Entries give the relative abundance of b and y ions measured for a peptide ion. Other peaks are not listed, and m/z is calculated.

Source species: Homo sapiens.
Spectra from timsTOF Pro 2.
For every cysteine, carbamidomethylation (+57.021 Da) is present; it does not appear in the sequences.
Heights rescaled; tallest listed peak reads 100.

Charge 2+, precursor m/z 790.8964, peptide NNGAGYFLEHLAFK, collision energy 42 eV
229.093	66	b2
286.115	41	b3
294.181	43	y2
357.152	47	b4
365.218	36	y3
478.302	36	y4
615.361	100	y5
744.404	31	y6
857.488	71	y7
1004.556	48	y8
1103.490	41	b10
1167.620	46	y9
1224.641	44	y10
1287.612	37	b12
1295.678	19	y11
1352.700	41	y12

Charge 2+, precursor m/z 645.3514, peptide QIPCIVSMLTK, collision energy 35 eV
339.203	100	b3
361.245	73	y3
492.285	34	y4
499.233	42	b4
579.317	57	y5
612.317	12	b5
678.385	31	y6
791.470	34	y7
951.500	46	y8
1048.553	100	y9

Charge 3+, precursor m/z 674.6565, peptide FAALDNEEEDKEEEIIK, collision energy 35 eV
219.113	24	b2
290.150	14	b3
373.281	15	y3
403.234	12	b4
502.269	16	y8²⁺
502.324	15	y4
518.261	2	b5
566.790	20	y9²⁺
631.312	29	y10²⁺
631.366	13	y5
631.780	1	b11²⁺
632.304	9	b6
695.833	14	y11²⁺
752.854	10	y12²⁺
760.409	47	y6
761.346	7	b7
810.368	35	y13²⁺
866.910	59	y14²⁺
888.504	20	y7
902.428	100	y15²⁺
937.947	14	y16²⁺
938.428	17	b16²⁺
1003.531	11	y8
1132.573	15	y9
1134.459	8	b10
1261.616	21	y10
1390.658	8	y11

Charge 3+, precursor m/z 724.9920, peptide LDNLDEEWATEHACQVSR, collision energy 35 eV
229.118	40	b2
343.161	20	b3
429.206	22	y7²⁺
456.245	18	b4
489.278	71	y4
544.251	32	y9²⁺
579.770	42	y10²⁺
649.309	41	y5
672.809	56	y11²⁺
700.315	39	b6
720.346	30	y6
737.331	100	y12²⁺
801.852	32	y13²⁺
857.405	55	y7
859.365	42	y14²⁺
972.929	43	y16²⁺
986.447	52	y8
1030.442	42	y17²⁺
1087.495	77	y9
1158.532	30	y10

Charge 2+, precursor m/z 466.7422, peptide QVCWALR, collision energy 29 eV
288.203	56	y2
359.240	67	y3
545.319	89	y4
645.281	28	b5
705.350	100	y5
804.419	26	y6

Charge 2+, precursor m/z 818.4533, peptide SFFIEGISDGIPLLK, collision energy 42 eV
260.197	49	y2
470.334	74	y4
624.303	78	b5
640.439	100	y6
755.466	57	y7
794.408	78	b7
842.498	54	y8
955.582	7	y9
1012.604	99	y10
1053.489	70	b10
1141.646	34	y11

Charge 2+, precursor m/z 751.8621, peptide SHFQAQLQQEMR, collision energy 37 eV
372.167	64	b3
500.225	50	b4
563.261	100	y4
571.262	41	b5
691.319	25	y5
699.321	41	b6
804.403	57	y6
932.462	31	y7
940.464	36	b8
1003.499	64	y8
1131.557	56	y9
1197.565	53	b10
1278.626	26	y10

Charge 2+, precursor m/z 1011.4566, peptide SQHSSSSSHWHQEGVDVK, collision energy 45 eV
353.157	83	b3
517.298	78	y5
614.253	96	b6
788.317	21	b8
911.458	100	y8
1111.455	30	b10

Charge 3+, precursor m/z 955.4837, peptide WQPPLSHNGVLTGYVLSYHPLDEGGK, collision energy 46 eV
315.145	53	b2
390.198	46	y4
505.225	44	y5
551.762	100	y10²⁺
608.304	62	y11²⁺
618.309	67	y6
694.359	5	b13²⁺
715.362	67	y7
825.425	46	b15²⁺
852.421	45	y8
874.946	69	y16²⁺
960.469	44	b8
1015.484	73	y9
1078.542	56	y20²⁺
1102.516	51	y10
1215.600	87	y11
1227.127	68	y23²⁺
1229.643	50	b11
1275.653	73	y24²⁺
1314.669	28	y12
1339.682	25	y25²⁺

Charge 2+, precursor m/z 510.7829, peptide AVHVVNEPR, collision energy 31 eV
272.172	61	y2
308.172	61	b3
401.214	99	y3
407.240	69	b4
515.257	59	y4
614.326	100	y5
713.394	70	y6
850.453	39	y7

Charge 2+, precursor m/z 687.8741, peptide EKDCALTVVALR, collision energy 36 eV
359.240	81	y3
373.172	50	b3
458.309	90	y4
533.202	61	b4
658.425	78	y6
717.324	16	b6
771.509	44	y7
842.546	81	y8
1002.576	100	y9
1016.508	66	b9
1117.603	49	y10

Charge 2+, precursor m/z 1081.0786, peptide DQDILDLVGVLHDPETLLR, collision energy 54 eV
359.120	53	b3
472.204	100	b4
502.335	58	y4
585.288	35	b5
700.315	49	b6
728.430	69	y6
813.399	82	b7
843.457	51	y7
912.467	72	b8
980.516	36	y8
1093.600	59	y9
1181.641	40	b11
1192.668	53	y10
1249.690	46	y11
1318.700	44	b12

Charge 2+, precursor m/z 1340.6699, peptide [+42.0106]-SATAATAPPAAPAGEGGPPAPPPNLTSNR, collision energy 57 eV
376.194	43	y3
545.257	34	b6
616.294	56	b7
898.474	25	y8
952.473	33	b11
995.527	100	y9
1260.670	12	y12
1374.712	64	y14